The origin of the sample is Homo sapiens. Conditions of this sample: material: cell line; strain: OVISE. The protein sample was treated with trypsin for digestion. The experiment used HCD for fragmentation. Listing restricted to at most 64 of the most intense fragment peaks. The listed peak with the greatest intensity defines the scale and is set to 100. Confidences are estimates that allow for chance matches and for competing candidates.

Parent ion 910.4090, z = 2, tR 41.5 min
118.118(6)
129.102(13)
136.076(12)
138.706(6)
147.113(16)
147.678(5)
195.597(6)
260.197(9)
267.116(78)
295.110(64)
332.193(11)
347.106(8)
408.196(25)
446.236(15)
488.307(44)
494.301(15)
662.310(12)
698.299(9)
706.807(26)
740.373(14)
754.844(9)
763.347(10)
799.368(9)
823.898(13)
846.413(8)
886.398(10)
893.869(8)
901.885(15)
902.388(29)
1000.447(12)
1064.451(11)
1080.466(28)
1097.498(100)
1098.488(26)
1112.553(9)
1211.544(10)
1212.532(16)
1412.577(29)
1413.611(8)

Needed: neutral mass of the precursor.
The neutral mass is 1818.803 Da, from (m/z − 1.00728) × 2.

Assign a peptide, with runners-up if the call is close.
MYLSNNPNSHTDNNAK [0.99]

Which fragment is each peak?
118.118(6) none
129.102(13) y1-H2O
136.076(12) imm(Y)
138.706(6) none
147.113(16) y1
147.678(5) none
195.597(6) none
260.197(9) none
267.116(78) a2
295.110(64) b2
332.193(11) y3
347.106(8) none
408.196(25) b3
446.236(15) y4
488.307(44) none
494.301(15) none
662.310(12) y6
698.299(9) y13-NH3++
706.807(26) y13++
740.373(14) none
754.844(9) y14-NH3++
763.347(10) y14++
799.368(9) y7
823.898(13) none
846.413(8) none
886.398(10) y8
893.869(8) none
901.885(15) parent-NH3++
902.388(29) parent-NH3++ isotope
1000.447(12) y9
1064.451(11) none
1080.466(28) y10-NH3
1097.498(100) y10
1098.488(26) none
1112.553(9) none
1211.544(10) y11
1212.532(16) none
1412.577(29) none
1413.611(8) none

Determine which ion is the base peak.
The m/z 1097.498 peak is y10, meaning the last 10 residues (PNSHTDNNAK), charge 1+.